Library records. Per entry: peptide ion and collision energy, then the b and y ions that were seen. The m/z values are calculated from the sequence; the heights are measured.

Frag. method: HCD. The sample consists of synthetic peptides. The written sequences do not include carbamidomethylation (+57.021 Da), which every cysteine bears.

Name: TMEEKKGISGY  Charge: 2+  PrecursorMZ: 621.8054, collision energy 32
182.081  500 <y1> | 233.095  470 <b2> | 239.103  230 <y2> | 326.135  200 <y3> |
362.138  190 <b3> | 505.761  320 <y9(2+)> | 571.282  699 <y10(2+)> | 624.335  320 <y6> |
752.430  400 <y7> | 881.473  400 <y8> | 917.476  250 <b8> | 1010.515  999 <y9>

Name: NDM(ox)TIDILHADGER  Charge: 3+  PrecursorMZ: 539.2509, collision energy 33
175.119  240 <y1> | 230.077  260 <b2> | 342.657  609 <y6(2+)> | 361.183  519 <y3> |
377.113  130 <b3> | 399.199  270 <y7(2+)> | 455.741  290 <y8(2+)> | 476.210  220 <y4> |
513.254  839 <y9(2+)> | 547.247  819 <y5> | 569.796  599 <y10(2+)> | 620.320  360 <y11(2+)> |
684.306  999 <y6> | 693.838  180 <y12(2+)> | 751.351  40 <y13(2+)> | 797.390  599 <y7> |
910.474  180 <y8> | 1025.501  430 <y9> | 1138.585  100 <y10>

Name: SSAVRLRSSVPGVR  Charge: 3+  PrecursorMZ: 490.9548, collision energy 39
175.071  270 <b2> | 175.119  949 <y1> | 214.634  260 <y4(2+)> | 246.108  80 <b3> |
274.187  20 <y2> | 331.209  130 <y3> | 345.177  20 <b4> | 385.735  170 <b7(2+)> |
428.262  999 <y4> | 472.767  140 <b9(2+)> | 485.793  170 <y9(2+)> | 501.278  60 <b5> |
522.301  210 <b10(2+)> | 527.330  150 <y5> | 563.844  20 <y10(2+)> | 570.828  50 <b11(2+)> |
599.339  699 <b12(2+)> | 613.378  40 <y11(2+)> | 614.362  140 <y6> | 648.873  140 <b13(2+)> |
692.413  20 <y13(2+)> | 701.394  190 <y7>

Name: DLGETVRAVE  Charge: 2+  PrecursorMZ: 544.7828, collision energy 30
148.060  160 <y1> | 229.118  330 <b2> | 247.129  20 <y2> | 286.140  140 <b3> |
386.203  30 <b7(2+)> | 415.182  40 <b4> | 421.722  80 <b8(2+)> | 474.267  90 <y4> |
573.336  130 <y5> | 674.383  400 <y6> | 771.400  40 <b7> | 803.426  120 <y7> |
842.437  190 <b8> | 860.447  999 <y8> | 941.505  70 <b9>

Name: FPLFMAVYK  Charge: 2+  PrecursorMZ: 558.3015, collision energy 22
147.113  40 <y1> | 245.128  190 <b2> | 310.176  50 <y2> | 358.213  80 <b3> |
409.245  10 <y3> | 436.241  60 <y7(2+)> | 480.282  30 <y4> | 484.767  999 <y8(2+)> |
505.281  30 <b4> | 611.322  100 <y5> | 636.321  10 <b5> | 707.359  10 <b6> |
758.391  230 <y6> | 806.427  40 <b7> | 871.475  400 <y7> | 968.527  110 <y8> |
969.490  50 <b8>

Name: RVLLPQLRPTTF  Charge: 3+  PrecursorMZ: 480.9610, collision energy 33
166.086  999 <y1> | 256.177  34 <b2> | 267.134  138 <y2> | 290.202  23 <b5(2+)> |
369.261  368 <b3> | 465.234  46 <y4> | 480.269  126 <y8(2+)> | 482.345  884 <b4> |
488.824  207 <b8(2+)> | 537.351  23 <b9(2+)> | 587.875  287 <b10(2+)> | 621.336  126 <y5> |
638.398  562 <b11(2+)> | 707.456  92 <b6> | 734.420  321 <y6> | 862.478  138 <y7> |
959.531  69 <y8>

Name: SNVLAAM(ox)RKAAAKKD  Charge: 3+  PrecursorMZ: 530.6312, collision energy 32
202.082  999 <b2> | 262.140  190 <y2> | 301.151  420 <b3> | 390.235  30 <y3> |
414.235  40 <b4> | 444.275  20 <y8(2+)> | 461.272  20 <y4> | 485.272  20 <b5> |
517.792  30 <y9(2+)> | 529.792  10 <b10(2+)> | 532.309  40 <y5> | 553.311  190 <y10(2+)> |
588.830  759 <y11(2+)> | 603.346  40 <y6> | 645.372  979 <y12(2+)> | 664.877  40 <b13(2+)> |
694.906  430 <y13(2+)> | 751.927  30 <y14(2+)>

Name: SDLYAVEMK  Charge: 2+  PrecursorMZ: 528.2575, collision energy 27
147.113  40 <y1> | 203.066  320 <b2> | 278.153  160 <y2> | 316.150  320 <b3> |
370.686  20 <y6(2+)> | 407.196  120 <y3> | 427.228  70 <y7(2+)> | 479.214  40 <b4> |
506.264  180 <y4> | 550.251  40 <b5> | 577.301  799 <y5> | 649.319  20 <b6> |
740.365  999 <y6> | 853.449  440 <y7> | 968.476  60 <y8>

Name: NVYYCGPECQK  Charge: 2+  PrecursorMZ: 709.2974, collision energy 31
147.113  40 <y1> | 214.119  789 <b2> | 275.171  50 <y2> | 377.182  599 <b3> |
435.202  270 <y3> | 439.678  110 <y7(2+)> | 521.210  50 <y8(2+)> | 540.245  30 <b4> |
564.245  30 <y4> | 602.742  40 <y9(2+)> | 661.297  360 <y5> | 718.319  859 <y6> |
878.349  999 <y7> | 1041.413  859 <y8> | 1204.476  999 <y9>

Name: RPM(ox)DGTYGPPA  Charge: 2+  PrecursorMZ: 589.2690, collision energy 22
187.108  90 <y2> | 254.161  20 <b2> | 284.160  589 <y3> | 341.182  260 <y4> |
447.692  200 <b8(2+)> | 496.219  280 <b9(2+)> | 504.245  60 <y5> | 544.745  280 <b10(2+)> |
674.293  100 <b6> | 837.356  340 <b7> | 894.377  999 <b8> | 991.430  70 <b9>

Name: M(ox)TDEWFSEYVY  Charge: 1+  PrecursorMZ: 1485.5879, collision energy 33
182.081  20 <y1> | 249.090  500 <b2> | 364.117  400 <b3> | 493.160  999 <b4> |
679.239  569 <b5> | 826.308  230 <b6> | 913.340  70 <b7> | 1042.382  60 <b8>

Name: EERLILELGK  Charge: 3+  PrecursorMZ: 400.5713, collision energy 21
147.113  50 <y1> | 204.134  220 <y2> | 223.634  20 <y4(2+)> | 264.642  20 <b4(2+)> |
280.176  290 <y5(2+)> | 317.218  400 <y3> | 321.184  30 <b5(2+)> | 336.718  20 <y6(2+)> |
415.194  20 <b3> | 446.261  679 <y4> | 471.311  50 <y8(2+)> | 528.278  160 <b4> |
535.832  70 <y9(2+)> | 559.345  999 <y5> | 641.362  200 <b5> | 672.429  40 <y6> |
754.446  30 <b6> | 883.488  30 <b7>

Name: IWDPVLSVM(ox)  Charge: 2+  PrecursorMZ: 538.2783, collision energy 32
166.053  999 <y1> | 265.122  220 <y2> | 300.171  80 <b2> | 352.154  110 <y3> |
415.198  120 <b3> | 465.238  70 <y4> | 512.250  50 <b4> | 611.319  130 <b5> |
661.359  40 <y6> | 724.403  70 <b6> | 811.435  40 <b7>